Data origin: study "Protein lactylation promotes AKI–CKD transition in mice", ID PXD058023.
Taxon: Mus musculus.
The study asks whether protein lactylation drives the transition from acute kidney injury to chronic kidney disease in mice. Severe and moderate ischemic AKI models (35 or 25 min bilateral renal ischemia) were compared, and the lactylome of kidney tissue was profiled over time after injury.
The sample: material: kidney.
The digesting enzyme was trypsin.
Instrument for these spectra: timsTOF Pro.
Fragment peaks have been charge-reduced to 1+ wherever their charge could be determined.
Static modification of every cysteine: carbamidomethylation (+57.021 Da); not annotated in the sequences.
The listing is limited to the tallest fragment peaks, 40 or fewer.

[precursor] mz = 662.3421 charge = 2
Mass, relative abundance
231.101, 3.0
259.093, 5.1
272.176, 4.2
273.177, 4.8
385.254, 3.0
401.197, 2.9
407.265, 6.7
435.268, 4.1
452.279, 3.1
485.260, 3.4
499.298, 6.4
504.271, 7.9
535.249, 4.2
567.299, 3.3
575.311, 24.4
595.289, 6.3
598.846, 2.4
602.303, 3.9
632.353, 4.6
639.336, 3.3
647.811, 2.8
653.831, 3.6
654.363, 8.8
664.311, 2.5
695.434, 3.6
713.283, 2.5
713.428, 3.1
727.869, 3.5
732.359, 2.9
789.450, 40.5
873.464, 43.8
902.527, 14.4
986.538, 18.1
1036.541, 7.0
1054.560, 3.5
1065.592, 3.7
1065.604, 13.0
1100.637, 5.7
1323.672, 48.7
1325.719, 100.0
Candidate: EEYLK[+86.0368]AELSR 0.90
PTMs: hydroxyisobutyrylation on K5
Explained intensity: 36%
Organism: Mus musculus
Measured neutral mass: 1322.670 Da
Interpreted peaks: y(4)+ at 504.27, y(5)+ at 575.31, y(6)+ at 789.45, y(7)+ at 902.53, y(8)+ at 1065.59, b(2)+ at 259.09, b(4)+ at 535.25, b(5)-NH3+ at 732.36, a(2)+ at 231.10, p-NH3++ at 653.83, p+ at 1323.67